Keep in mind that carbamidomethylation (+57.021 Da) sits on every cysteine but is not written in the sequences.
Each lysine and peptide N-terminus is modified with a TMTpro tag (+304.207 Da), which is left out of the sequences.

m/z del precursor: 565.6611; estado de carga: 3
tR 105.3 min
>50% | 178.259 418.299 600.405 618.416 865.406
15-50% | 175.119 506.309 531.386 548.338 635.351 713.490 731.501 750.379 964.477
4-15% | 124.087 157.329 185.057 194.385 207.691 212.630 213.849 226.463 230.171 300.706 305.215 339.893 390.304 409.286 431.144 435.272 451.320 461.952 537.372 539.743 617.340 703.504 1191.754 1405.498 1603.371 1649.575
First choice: LLSLVDDEAFIR (prob. 99%)
Formula: C71[13C]7H128N16[15N]2O23; Theoretical neutral mass: 1693.9575 Da; Mass error: +2.3 ppm; Explained intensity: 70%; Neutral mass: 1693.961 Da; Residues the ladder does not order: F10-I11
Matched peaks:
  618.42 b3
  865.41 y7
  600.41 b3-H2O
  418.30 b1
  731.50 b4
  506.31 y4
  635.35 y5
  750.38 y6
  531.39 b2
  964.48 y8
  175.12 y1
  713.49 b4-H2O
  305.22 intact tag
  390.30 a1
  431.14 internal DDEA
  435.27 y3
  703.50 a4
  617.34 y5-H2O

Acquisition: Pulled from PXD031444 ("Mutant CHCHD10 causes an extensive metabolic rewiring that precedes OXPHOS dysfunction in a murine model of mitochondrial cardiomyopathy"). Material from Mus musculus was analysed. The proteins were cleaved with trypsin. Peptides were fragmented with HCD and the spectra were recorded on Orbitrap Fusion Lumos.